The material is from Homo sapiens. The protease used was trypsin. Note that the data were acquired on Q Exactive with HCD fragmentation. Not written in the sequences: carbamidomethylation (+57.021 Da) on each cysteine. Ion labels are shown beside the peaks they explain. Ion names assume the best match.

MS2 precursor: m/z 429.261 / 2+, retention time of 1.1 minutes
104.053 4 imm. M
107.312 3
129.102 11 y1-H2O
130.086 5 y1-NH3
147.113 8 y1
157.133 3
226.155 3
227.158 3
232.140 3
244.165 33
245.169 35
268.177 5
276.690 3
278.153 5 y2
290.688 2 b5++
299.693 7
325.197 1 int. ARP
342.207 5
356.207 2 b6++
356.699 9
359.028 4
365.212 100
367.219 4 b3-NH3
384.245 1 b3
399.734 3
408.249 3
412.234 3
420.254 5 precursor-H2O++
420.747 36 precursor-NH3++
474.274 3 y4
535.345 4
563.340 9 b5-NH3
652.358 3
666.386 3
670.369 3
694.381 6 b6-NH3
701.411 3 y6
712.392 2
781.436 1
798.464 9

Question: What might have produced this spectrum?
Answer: RARPVMK
Conf.: near certain, 98%
Alternative assignments: none in contention

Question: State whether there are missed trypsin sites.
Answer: The peptide has 1, after R1.

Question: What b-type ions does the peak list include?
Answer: b3, b5 and b6.